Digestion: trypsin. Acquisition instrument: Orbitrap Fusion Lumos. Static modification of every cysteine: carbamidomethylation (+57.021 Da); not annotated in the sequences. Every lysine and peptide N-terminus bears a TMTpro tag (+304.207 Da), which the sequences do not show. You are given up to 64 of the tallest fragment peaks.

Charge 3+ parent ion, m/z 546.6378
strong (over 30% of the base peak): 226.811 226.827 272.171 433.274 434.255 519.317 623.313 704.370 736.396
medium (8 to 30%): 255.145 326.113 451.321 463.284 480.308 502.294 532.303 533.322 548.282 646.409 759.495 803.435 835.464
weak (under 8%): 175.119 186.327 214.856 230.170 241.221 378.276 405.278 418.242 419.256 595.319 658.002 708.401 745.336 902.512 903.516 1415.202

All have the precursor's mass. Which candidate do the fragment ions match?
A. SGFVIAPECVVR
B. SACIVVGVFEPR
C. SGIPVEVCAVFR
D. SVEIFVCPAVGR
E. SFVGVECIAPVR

(B)

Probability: 0.99
Peak annotations:
- 623.313: b_3+
- 704.370: y_6+
- 736.396: b_4+
- 272.171: y_2+
- 803.435: y_7+
- 548.282: y_4+
- 835.464: b_5+
- 463.284: b_2+
- 255.145: y_2-NH3+
- 595.319: a_3+
- 708.401: a_4+
- 175.119: y_1+
- 903.516: y_8+ isotope
- 902.512: y_8+